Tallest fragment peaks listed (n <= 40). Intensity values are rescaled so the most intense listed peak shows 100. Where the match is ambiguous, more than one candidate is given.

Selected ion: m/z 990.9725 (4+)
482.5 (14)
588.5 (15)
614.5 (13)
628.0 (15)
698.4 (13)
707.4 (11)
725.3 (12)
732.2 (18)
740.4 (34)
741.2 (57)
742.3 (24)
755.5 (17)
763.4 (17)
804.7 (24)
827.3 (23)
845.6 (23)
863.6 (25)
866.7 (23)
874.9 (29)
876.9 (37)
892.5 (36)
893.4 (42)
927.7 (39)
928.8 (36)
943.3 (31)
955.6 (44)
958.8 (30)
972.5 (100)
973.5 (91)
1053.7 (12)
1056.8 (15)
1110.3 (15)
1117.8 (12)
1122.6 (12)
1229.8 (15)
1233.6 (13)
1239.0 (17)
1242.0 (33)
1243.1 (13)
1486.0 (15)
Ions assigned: 614.5 (y5), 628.0 (y10 2+), 740.4 (y12 2+), 804.7 (y13 2+), 1239.0 (y20 2+), 588.5 (b5), 972.5 (b8), 1242.0 (b20 2+), 725.3 (y6-NH3), 698.4 (b6-H2O), 827.3 (b7-NH3)
Likeliest peptide: FQALQQQQQQQQNQQQQN(deam)QQPQQQQQQQQNPK (prob. 10%); FQALQQQQQQQQNQQQQ(deam)NQQPQQQQQQQQNPK (prob. 5%); FQALQQQQQQQQNQQQ(deam)QNQQPQQQQQQQQNPK (prob. 5%); FQALQQQQQQQQN(deam)QQQQNQQPQQQQQQQQNPK (prob. 5%); something unlisted (prob. 75%)
Neutral mass: 3959.861 Da

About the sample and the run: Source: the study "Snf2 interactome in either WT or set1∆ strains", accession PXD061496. Species: Saccharomyces cerevisiae. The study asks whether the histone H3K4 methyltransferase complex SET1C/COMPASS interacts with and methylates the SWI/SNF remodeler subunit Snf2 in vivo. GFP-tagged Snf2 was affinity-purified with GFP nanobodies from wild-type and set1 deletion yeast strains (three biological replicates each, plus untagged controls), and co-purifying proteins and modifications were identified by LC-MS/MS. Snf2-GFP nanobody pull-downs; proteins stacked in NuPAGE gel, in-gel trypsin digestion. Recorded for this sample: material: Snf2-GFP affinity purification; extract: GFP nanobody pull-down, in-gel trypsin digest. Digestion was done with trypsin. Instrument | Orbitrap Fusion. The fragment scans are low resolution (about ±0.5 m/z).